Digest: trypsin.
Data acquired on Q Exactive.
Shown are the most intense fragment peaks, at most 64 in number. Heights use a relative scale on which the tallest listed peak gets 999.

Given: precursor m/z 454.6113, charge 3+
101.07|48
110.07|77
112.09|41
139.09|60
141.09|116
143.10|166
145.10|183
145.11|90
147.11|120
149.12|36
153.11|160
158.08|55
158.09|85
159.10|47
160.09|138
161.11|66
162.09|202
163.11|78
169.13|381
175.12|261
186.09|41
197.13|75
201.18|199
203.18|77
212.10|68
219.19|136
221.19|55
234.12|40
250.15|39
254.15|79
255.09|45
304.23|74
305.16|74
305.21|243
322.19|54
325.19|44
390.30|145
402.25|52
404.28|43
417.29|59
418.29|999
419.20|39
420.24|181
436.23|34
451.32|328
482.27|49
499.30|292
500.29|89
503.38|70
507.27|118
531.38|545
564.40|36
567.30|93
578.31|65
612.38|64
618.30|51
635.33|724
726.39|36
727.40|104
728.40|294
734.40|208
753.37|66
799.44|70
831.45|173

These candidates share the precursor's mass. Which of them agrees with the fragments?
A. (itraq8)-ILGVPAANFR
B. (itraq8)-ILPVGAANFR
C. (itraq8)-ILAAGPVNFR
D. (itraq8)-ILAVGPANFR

B: (itraq8)-ILPVGAANFR.

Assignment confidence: 0.99
Fragment assignments: 175.12 y1 | 322.19 y2 | 436.23 y3 | 507.27 y4 | 578.31 y5 | 635.33 y6 | 734.40 y7 | 831.45 y8 | 418.29 b1 | 531.38 b2 | 158.09 y1-NH3 | 305.16 y2-NH3 | 419.20 y3-NH3 | 618.30 y6-NH3 | 390.30 a1 | 503.38 a2 | 169.13 int(PV-CO) | 186.09 int(AN) | 197.13 int(PV) | 254.15 int(PVG) | 325.19 int(PVGA) | 112.09 imm(R-NH3)